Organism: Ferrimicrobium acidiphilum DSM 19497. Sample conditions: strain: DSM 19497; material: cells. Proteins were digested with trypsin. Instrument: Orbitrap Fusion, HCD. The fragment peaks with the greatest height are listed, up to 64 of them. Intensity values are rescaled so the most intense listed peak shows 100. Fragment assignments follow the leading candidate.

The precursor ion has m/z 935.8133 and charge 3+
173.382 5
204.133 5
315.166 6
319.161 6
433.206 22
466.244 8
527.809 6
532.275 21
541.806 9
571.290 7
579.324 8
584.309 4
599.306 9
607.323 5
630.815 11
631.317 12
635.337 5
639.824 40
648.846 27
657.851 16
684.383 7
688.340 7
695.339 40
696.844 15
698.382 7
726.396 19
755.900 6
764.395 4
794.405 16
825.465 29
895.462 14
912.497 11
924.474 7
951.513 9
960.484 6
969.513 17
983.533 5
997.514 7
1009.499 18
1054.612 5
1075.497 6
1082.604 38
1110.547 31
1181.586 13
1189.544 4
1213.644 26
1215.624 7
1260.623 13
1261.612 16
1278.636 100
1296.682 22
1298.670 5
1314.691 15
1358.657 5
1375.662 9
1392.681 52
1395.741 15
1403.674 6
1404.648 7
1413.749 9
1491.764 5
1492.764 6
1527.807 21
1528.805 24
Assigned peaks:
204.133 → y2
319.161 → y3
433.206 → y4
532.275 → y5
695.339 → y6
794.405 → y7
895.462 → y8
1009.499 → y9
1110.547 → y10
1181.586 → y11
1278.636 → y12
639.824 → y12(2+)
1392.681 → y13
696.844 → y13(2+)
466.244 → b4
579.324 → b5
726.396 → b6
825.465 → b7
912.497 → b8
969.513 → b9
1082.604 → b10
541.806 → b10(2+)
1213.644 → b11
607.323 → b11(2+)
1314.691 → b12
657.851 → b12(2+)
1413.749 → b13
1527.807 → b14
1260.623 → y12-18
1261.612 → y12-17
630.815 → y12-18(2+)
1375.662 → y13-17
951.513 → b9-18
1296.682 → b12-18
648.846 → b12-18(2+)
1395.741 → b13-18
698.382 → b13-18(2+)
755.900 → b14-17(2+)
997.514 → b19-18(2+)
1054.612 → a10
315.166 → int(TVN)
584.309 → int(PATNTV)
631.317 → y12-18(2+) 13C
1528.805 → b14 13C
What it could be:
#1 VTHQLFVSGLMTVNPATNTVYVNN(+0.98)GK (very high, 98%)
Modifications: deamidation on N24
Monoisotopic mass: 2804.4167 Da
Precursor error: +0.5 ppm
Share of listed intensity explained: 87%
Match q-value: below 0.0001
From protein: YncE family protein (FEAC_11740, A0A0D8FUT1)
Protein positions: 263-288
Measured neutral mass: 2804.418 Da
Residues the ladder does not order: V1-Q4, G25-K26